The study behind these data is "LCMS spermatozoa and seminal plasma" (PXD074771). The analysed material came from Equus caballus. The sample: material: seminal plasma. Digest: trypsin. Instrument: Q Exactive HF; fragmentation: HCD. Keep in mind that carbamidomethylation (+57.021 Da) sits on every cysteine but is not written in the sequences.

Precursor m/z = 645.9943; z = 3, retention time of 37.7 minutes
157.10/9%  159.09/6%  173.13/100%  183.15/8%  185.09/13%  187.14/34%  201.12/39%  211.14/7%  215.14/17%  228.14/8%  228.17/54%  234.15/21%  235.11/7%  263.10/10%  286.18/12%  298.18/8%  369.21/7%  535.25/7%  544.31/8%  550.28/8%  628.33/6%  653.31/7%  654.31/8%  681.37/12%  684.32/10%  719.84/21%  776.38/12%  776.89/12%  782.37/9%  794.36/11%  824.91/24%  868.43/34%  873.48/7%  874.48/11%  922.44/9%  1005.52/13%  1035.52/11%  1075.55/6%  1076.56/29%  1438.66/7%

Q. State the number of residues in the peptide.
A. It contains 17 residues.

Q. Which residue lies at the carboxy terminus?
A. The residue is lysine (K).

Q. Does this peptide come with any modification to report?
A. Negative.

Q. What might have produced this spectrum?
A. TVSPLASNMLKMQWDSK
Match confidence: 99%

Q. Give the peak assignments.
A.
157.10 int. SP-CO
159.09 imm. W
173.13 a2
183.15 int. PL-CO
185.09 int. SP
201.12 b2
211.14 int. PL
234.15 y2
369.21 int. SPLA
535.25 y4
550.28 y14³⁺
628.33 b12-H2O²⁺
684.32 y11²⁺
719.84 y12²⁺
776.38 y13²⁺
776.89 y13²⁺ iso1
794.36 y6
824.91 y14²⁺
868.43 y15²⁺
922.44 y7
1035.52 y8
1438.66 y12